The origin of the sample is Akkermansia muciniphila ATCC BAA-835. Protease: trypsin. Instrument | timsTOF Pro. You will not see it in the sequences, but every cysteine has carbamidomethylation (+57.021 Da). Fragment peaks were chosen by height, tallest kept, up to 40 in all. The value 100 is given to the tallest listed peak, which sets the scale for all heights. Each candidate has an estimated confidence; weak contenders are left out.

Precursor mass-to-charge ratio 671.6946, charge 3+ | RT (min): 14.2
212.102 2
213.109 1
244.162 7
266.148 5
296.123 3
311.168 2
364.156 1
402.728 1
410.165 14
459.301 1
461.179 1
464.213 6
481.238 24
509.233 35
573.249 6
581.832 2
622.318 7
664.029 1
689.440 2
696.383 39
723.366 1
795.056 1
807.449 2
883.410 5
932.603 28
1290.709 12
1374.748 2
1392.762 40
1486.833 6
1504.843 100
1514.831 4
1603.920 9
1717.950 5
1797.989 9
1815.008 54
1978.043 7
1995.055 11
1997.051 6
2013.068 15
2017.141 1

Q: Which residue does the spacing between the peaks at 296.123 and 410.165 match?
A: The residue matching the gap of 114.042 is asparagine (N), residue mass 114.043.

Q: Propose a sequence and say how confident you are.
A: (pyro)-QSPNVLTQDDPRPLPKPK (very strong, 99%)

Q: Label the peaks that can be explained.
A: 212.102: internal-PN, 244.162: y2, 296.123: b3, 311.168: internal-PNV, 410.165: b4, 481.238: a5, 509.233: b5, 581.832: y10(2+), 622.318: b6, 689.440: internal-PRPLPK, 696.383: y12(2+), 723.366: b7, 932.603: y8, 1290.709: y11, 1486.833: y13-H2O, 1504.843: y13, 1603.920: y14, 1717.950: y15, 1797.989: y16-NH3, 1815.008: y16, 2013.068: precursor

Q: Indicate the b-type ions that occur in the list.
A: b3, b4, b5, b6 and b7.

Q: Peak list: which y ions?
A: y2, y8, y10, y11, y12, y13, y14, y15 and y16.

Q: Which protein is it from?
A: Uncharacterized protein (Amuc_1102, B2UR43), residues 46 to 63.